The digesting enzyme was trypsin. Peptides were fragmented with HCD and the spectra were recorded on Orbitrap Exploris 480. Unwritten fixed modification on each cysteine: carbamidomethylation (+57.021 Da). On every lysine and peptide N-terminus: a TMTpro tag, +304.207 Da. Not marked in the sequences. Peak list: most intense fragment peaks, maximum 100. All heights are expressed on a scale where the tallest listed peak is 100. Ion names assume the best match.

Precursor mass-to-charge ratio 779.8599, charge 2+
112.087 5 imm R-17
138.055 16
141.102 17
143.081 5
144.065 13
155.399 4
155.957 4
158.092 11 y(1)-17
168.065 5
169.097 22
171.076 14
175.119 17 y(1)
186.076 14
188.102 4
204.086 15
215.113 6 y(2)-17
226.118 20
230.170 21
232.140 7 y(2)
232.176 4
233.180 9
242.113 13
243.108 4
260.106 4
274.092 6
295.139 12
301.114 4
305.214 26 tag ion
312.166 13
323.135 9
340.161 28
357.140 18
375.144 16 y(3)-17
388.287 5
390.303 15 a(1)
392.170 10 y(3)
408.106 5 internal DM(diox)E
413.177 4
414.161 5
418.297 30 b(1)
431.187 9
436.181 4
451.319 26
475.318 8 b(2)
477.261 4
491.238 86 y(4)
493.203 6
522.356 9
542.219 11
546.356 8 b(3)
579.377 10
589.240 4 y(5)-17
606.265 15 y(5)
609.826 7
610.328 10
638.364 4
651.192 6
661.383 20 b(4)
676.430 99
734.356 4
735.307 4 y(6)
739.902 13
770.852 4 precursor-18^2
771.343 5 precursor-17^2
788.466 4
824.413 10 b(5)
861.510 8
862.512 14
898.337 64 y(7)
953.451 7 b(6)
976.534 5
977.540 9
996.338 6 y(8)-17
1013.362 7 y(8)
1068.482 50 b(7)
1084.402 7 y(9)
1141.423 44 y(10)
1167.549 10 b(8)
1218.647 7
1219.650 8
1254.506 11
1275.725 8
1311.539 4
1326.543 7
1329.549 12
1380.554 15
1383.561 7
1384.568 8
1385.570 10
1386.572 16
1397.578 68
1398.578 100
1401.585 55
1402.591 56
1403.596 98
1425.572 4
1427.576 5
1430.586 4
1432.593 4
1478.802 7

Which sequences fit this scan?
#1 LGADM(diox)EDVCGR, probability 90%

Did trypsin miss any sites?
It has none.

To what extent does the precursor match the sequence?
A theoretical m/z of 779.8617 puts the error at -2.3 ppm.